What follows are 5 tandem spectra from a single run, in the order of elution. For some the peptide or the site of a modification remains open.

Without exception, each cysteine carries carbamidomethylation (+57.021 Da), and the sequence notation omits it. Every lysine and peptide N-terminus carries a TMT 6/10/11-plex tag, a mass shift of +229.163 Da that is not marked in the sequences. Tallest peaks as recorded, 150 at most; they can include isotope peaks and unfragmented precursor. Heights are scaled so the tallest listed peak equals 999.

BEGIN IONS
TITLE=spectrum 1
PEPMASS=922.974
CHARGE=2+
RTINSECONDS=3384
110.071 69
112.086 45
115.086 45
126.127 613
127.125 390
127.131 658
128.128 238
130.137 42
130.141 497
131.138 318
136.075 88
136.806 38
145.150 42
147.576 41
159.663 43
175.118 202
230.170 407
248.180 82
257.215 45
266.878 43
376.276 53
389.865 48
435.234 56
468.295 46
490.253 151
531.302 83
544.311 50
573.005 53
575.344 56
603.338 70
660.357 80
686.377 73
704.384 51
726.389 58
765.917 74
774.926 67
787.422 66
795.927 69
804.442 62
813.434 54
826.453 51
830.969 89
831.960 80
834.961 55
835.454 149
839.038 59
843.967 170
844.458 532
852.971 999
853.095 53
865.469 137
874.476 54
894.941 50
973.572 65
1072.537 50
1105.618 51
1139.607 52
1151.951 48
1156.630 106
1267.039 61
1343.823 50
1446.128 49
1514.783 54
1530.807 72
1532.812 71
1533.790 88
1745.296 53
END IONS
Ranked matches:
1) MEITIRNS[Phospho]PYRR - 0.98
Cleavages seen: 6 of 11; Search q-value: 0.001
Peak assignments: 127.131 = reporter ion, 126.127 = reporter ion, 130.141 = reporter ion, 230.170 = whole tag, 127.125 = reporter ion, 131.138 = reporter ion, 128.128 = reporter ion, 175.118 = y1, 490.253 = b2, 1156.630 = b8-H3PO4, 136.075 = immonium Y, 660.357 = y5-H3PO4, 686.377 = b4-H2O, 603.338 = b3, 973.572 = b6, 575.344 = a3, 704.384 = b4, 544.311 = b7++, 112.086 = immonium R-NH3, 130.137 = reporter ion

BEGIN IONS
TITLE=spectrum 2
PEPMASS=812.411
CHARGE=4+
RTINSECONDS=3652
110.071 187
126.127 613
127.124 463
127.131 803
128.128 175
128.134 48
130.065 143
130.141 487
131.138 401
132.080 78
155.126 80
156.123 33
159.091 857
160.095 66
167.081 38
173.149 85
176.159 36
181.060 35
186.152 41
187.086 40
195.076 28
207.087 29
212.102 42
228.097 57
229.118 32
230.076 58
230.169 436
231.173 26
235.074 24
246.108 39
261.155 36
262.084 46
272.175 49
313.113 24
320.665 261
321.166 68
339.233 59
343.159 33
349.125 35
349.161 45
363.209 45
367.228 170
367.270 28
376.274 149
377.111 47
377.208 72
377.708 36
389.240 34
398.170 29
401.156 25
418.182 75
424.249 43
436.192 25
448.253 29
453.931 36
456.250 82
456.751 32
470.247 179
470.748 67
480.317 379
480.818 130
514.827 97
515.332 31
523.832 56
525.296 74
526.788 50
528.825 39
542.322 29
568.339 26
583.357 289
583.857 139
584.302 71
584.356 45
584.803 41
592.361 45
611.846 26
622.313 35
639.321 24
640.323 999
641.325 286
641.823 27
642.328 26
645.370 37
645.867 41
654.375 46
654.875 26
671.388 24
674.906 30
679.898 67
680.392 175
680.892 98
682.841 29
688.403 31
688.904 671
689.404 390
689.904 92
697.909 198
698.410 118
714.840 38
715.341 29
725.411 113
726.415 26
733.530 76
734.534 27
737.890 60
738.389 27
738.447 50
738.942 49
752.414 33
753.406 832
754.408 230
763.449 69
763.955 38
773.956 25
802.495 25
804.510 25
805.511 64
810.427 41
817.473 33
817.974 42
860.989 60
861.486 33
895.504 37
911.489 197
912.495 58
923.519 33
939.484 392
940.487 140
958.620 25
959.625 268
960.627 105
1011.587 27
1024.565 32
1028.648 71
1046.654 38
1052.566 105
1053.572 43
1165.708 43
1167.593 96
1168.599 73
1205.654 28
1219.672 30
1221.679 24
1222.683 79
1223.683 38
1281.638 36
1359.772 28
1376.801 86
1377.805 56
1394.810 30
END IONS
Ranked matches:
1) HGTDLWIDNM[Oxidation]SSAVPNHS[Phospho]PEKK - 0.99
Cleavages seen: 14 of 21; Organism: Homo sapiens
Peak assignments: 640.323 = b4, 159.091 = immonium W, 753.406 = b5, 127.131 = reporter ion, 688.904 = y8-H3PO4++, 126.127 = reporter ion, 130.141 = reporter ion, 127.124 = reporter ion, 230.169 = whole tag, 131.138 = reporter ion, 939.484 = b6, 689.404 = y8-H3PO4++ M+1, 480.317 = y4++, 583.357 = y6-H3PO4++, 641.325 = b4 M+1, 959.625 = y4, 320.665 = b4++, 754.408 = b5 M+1, 911.489 = a6, 110.071 = immonium H, 470.247 = b6++, 128.128 = reporter ion, 367.228 = b1, 376.274 = y1, 940.487 = b6 M+1, 583.857 = y6-H3PO4++ M+1, 480.818 = y4++ M+1, 725.411 = a5, 1052.566 = b7, 960.627 = y4 M+1, 514.827 = y5-H3PO4++, 1167.593 = b8, 689.904 = y8-H3PO4++ M+2, 1376.801 = y8-H3PO4, 733.530 = y2, 525.296 = b3, 1168.599 = b8 M+1, 377.208 = b5++, 584.302 = b8++, 1028.648 = y5-H3PO4, 321.166 = b4++ M+1, 470.748 = b6++ M+1, 160.095 = immonium W M+1, 860.989 = y12-H3PO4++, 737.890 = y8++, 339.233 = a1, 912.495 = a6 M+1, 230.076 = internal DN, 228.097 = internal SSA-H2O, 1377.805 = y8-H3PO4 M+1, 526.788 = b7++, 128.134 = reporter ion, 377.111 = internal DNM[Oxidation], 262.084 = internal NM[Oxidation], 584.356 = internal PEK, 349.161 = internal PNH, 1053.572 = b7 M+1, 1165.708 = y6-H3PO4, 424.249 = b2, 817.974 = y11-H3PO4++ M+1, 212.102 = internal PN, 584.803 = b8++ M+1, 246.108 = internal SSA, 714.840 = b10++, 1281.638 = b9, 377.708 = b5++ M+1, 622.313 = b4-H2O, 861.486 = y12-H3PO4++ M+1, 343.159 = internal IDN, 817.473 = y11-H3PO4++, 229.118 = internal DL, 515.332 = y5-H3PO4++ M+1, 715.341 = b10++ M+1, 367.270 = y2++, 738.389 = y8++ M+1, 734.534 = y2 M+1, 642.328 = b4 M+2, 726.415 = a5 M+1, 231.173 = whole tag M+1, 773.956 = y10-H3PO4++, 235.074 = internal M[Oxidation]S

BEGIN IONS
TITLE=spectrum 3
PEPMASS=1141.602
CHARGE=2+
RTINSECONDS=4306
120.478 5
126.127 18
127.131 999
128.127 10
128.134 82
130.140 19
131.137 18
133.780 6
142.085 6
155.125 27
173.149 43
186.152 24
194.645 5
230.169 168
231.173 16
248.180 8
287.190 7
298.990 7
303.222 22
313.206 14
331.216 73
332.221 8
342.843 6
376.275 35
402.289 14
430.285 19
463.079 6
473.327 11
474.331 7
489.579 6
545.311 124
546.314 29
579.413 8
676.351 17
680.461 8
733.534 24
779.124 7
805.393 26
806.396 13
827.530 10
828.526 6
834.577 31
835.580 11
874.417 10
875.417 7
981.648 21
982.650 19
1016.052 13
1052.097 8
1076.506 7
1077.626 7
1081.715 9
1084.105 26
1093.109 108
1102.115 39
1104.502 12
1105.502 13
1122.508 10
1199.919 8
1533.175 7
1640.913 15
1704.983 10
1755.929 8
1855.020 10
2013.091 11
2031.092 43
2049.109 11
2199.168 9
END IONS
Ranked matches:
1) TVDMES[Phospho]TEVFTKK - 0.70
2) TVDMEST[Phospho]EVFTKK - 0.25
Positional isomers that this scan does not fully resolve.
Organism: Bos taurus
Peak assignments (first sequence): 127.131 = reporter ion, 230.169 = whole tag, 545.311 = b3, 128.134 = reporter ion, 331.216 = b1, 376.275 = y1, 834.577 = y3, 546.314 = b3 M+1, 805.393 = b5, 733.534 = y2, 303.222 = a1, 981.648 = y4, 430.285 = b2, 130.140 = reporter ion, 982.650 = y4 M+1, 131.137 = reporter ion, 126.127 = reporter ion, 676.351 = b4, 231.173 = whole tag M+1, 402.289 = a2, 1105.502 = b8-H3PO4 M+1, 806.396 = b5 M+1, 1104.502 = b8-H3PO4, 835.580 = y3 M+1, 874.417 = b6-H3PO4, 128.127 = reporter ion, 332.221 = b1 M+1, 875.417 = b6-H3PO4 M+1

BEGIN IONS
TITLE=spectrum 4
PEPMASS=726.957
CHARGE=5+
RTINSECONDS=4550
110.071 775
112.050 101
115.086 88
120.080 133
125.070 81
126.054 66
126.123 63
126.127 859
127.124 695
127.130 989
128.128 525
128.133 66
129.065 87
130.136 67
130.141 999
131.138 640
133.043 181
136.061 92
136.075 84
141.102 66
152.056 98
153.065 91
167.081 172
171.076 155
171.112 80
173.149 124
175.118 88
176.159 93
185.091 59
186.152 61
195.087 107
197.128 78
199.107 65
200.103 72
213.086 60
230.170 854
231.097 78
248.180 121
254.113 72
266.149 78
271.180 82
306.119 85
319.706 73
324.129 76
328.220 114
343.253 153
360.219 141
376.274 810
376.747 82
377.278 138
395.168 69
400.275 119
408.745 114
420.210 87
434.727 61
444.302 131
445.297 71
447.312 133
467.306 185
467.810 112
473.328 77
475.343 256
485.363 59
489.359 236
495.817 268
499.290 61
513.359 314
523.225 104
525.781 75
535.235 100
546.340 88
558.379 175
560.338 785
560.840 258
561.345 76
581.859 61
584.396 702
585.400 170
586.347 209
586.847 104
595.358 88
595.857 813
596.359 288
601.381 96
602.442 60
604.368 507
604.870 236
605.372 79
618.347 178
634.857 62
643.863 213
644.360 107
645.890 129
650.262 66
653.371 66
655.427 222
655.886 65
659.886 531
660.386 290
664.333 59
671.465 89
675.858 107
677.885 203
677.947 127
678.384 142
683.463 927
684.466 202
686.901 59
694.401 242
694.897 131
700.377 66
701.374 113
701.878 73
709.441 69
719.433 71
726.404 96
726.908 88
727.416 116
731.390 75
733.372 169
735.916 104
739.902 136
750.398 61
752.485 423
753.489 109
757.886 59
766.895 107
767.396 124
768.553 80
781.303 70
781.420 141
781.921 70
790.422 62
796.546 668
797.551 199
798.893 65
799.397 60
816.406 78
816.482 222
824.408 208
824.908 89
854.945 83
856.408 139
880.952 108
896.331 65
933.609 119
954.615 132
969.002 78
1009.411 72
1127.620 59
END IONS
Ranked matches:
1) LGLAVIHGEAQCTELDMDDGRHS[Phospho]PPM[Oxidation]VK - 0.99
Cleavages seen: 19 of 27; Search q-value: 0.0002; Organism: Homo sapiens
Peak assignments: 130.141 = reporter ion, 127.130 = reporter ion, 683.463 = b5, 126.127 = reporter ion, 230.170 = whole tag, 595.857 = b10++, 376.274 = y1, 560.338 = b9++, 110.071 = immonium H, 584.396 = b4, 127.124 = reporter ion, 796.546 = b6, 131.138 = reporter ion, 659.886 = b11++, 128.128 = reporter ion, 604.368 = y3-H2O, 752.485 = y5-CH4SO, 513.359 = b3, 660.386 = b11++ M+1, 596.359 = b10++ M+1, 495.817 = b8++, 560.840 = b9++ M+1, 475.343 = y2, 816.482 = y5, 684.466 = b5 M+1, 797.551 = b6 M+1, 467.306 = b7++, 133.043 = immonium C(cam), 618.347 = y9-H3PO4++, 558.379 = y3-CH4SO, 585.400 = b4 M+1, 733.372 = y11-H3PO4++, 343.253 = b1, 360.219 = y4++, 781.420 = b13-H2O++, 856.408 = y13-H3PO4++, 377.278 = y1 M+1, 739.902 = b12++, 933.609 = b7, 400.275 = b2, 328.220 = y4-CH4SO++, 408.745 = y5++, 467.810 = b7++ M+1, 753.489 = y5-CH4SO M+1, 195.087 = internal HG, 675.858 = y10-H3PO4++, 306.119 = internal HGE-H2O, 854.945 = b14++, 376.747 = y5-CH4SO++, 171.112 = internal GL, 768.553 = a6, 605.372 = y3-H2O M+1, 969.002 = b16++, 231.097 = internal TE, 561.345 = b9++ M+2, 324.129 = internal HGE, 731.390 = b12-NH3++, 200.103 = internal AQ, 719.433 = y4, 781.921 = b13-H2O++ M+1, 395.168 = internal HGEA, 130.136 = reporter ion, 128.133 = reporter ion, 798.893 = y12-H3PO4++, 126.123 = reporter ion, 790.422 = b13++, 799.397 = y12-H3PO4++ M+1, 213.086 = internal TE-H2O, 485.363 = a3

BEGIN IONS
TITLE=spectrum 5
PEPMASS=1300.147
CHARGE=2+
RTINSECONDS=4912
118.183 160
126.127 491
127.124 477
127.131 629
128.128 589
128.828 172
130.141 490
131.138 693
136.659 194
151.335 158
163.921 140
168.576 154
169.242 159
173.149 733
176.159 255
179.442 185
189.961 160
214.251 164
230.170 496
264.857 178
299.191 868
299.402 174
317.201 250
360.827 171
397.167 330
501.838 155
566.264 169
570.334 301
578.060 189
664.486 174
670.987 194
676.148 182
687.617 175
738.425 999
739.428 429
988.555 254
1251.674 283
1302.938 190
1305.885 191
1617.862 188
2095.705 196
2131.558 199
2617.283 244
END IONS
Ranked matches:
1) S[Phospho]PTMEQAVQTASAHLPAPAAVGR - 0.60
2) anything else - 0.40
Peak assignments: 738.425 = y8, 131.138 = reporter ion, 127.131 = reporter ion, 128.128 = reporter ion, 230.170 = whole tag, 126.127 = reporter ion, 130.141 = reporter ion, 127.124 = reporter ion, 739.428 = y8 M+1, 397.167 = b1, 570.334 = y6, 988.555 = y10

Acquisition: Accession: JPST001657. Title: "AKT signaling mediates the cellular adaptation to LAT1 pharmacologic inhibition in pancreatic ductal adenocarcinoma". The material is from Homo sapiens. The study asks how pancreatic cancer cells adapt to pharmacologic inhibition of the amino acid transporter LAT1. MIA PaCa-2 cells were treated with the LAT1 inhibitor JPH203, and a second experiment combined it with the AKT inhibitor MK-2206. Each experiment is one TMT-multiplexed set: the phosphoproteomics set was enriched by IMAC and run as several fractions, and the combination set was run as two runs. Protease used: trypsin. Data were collected on Q Exactive.